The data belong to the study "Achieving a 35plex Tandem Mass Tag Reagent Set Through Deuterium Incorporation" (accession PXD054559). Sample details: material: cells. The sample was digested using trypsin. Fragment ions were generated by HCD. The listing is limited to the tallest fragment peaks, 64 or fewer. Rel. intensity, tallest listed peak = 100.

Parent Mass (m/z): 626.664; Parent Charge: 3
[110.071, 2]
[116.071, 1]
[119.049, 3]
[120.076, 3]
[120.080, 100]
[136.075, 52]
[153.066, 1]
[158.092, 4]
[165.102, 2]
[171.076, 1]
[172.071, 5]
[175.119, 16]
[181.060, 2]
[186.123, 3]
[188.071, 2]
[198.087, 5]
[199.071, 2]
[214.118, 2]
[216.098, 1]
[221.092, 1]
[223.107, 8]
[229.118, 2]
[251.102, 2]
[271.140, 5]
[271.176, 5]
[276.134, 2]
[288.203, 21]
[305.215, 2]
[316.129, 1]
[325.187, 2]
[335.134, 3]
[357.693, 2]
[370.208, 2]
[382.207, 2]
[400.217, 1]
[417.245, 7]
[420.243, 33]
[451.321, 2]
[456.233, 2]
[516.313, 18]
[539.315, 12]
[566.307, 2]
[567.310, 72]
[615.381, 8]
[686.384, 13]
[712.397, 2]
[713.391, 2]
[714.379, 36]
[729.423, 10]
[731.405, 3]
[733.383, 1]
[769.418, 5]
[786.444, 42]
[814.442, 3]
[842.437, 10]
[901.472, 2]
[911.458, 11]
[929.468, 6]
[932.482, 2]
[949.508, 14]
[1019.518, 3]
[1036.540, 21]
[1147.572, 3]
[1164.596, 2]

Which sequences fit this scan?
[TMTpro]-DFFQSYGNVVELR, 99%

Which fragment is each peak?
120.080 → immonium F
136.075 → immonium Y
158.092 → y1-NH3
172.071 → int. GN
175.119 → y1
186.123 → int. NV-CO
198.087 → int. QS-H2O
214.118 → int. NV
216.098 → int. QS
221.092 → int. YG
223.107 → int. SY-CO
229.118 → int. VE
251.102 → int. SY
271.140 → int. GNV
271.176 → y2-NH3
276.134 → int. FQ
288.203 → y2
305.215 → tag ion
335.134 → int. YGN
370.208 → int. GNVV
400.217 → y3-NH3
417.245 → y3
420.243 → b1
516.313 → y4
539.315 → a2
567.310 → b2
615.381 → y5
686.384 → a3
712.397 → y6-NH3
714.379 → b3
729.423 → y6
769.418 → y7-NH3
786.444 → y7
814.442 → a4
842.437 → b4
901.472 → a5
911.458 → b5-H2O
929.468 → b5
932.482 → y8-NH3
949.508 → y8
1019.518 → y9-NH3
1036.540 → y9
1147.572 → y10-NH3
1164.596 → y10

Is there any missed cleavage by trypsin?
There are none.

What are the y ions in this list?
y1, y2, y3, y4, y5, y6, y7, y8, y9 and y10.

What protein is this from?
Ras GTPase-activating protein-binding protein 1 (G3BP1, Q13283), residues 358 to 370.